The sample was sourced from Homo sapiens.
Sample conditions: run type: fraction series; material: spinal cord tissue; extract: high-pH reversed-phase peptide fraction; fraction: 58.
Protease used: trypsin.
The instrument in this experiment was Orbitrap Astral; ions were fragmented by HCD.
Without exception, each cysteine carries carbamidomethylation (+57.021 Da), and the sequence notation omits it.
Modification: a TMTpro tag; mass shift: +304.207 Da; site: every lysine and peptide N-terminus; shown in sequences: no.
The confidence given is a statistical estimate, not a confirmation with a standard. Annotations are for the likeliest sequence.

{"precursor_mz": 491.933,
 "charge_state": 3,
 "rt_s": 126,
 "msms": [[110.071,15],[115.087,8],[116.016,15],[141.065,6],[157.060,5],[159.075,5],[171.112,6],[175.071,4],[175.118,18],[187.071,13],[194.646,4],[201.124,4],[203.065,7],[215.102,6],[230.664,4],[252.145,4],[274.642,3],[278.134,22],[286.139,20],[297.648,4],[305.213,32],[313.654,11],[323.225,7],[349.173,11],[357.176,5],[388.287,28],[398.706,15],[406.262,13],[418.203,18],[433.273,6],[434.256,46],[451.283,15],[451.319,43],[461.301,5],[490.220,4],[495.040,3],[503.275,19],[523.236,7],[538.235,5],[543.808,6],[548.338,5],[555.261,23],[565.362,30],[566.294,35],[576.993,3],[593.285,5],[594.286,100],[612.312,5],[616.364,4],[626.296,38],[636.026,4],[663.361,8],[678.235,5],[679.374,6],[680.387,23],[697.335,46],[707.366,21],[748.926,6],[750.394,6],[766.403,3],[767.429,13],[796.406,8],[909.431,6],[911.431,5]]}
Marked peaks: 451.319 y1 +K, 565.362 y2 +N, 680.387 y3 +D, 767.429 y4 +S, 434.256 b1 +E, 594.286 b2 +C, 707.366 b3 +I, 909.431 b5 +SD, 548.338 y2-NH3, 663.361 y3-NH3, 750.394 y4-NH3, 406.262 a1, 566.294 a2, 679.374 a3, 175.071 int SD-CO, 201.124 int IS, 203.065 int SD, 305.213 intact tag
Rank 1: ECISDNK
ID confidence: confident
Modified residues: only the fixed ones
Molecular formula: C49[13C]14H106N12[15N]4O21S
Bond coverage: 6 of 6
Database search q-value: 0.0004
Protein: Microtubule-actin cross-linking factor 1, isoforms 6/7 (MACF1, O94854)
Position in protein: 2056-2062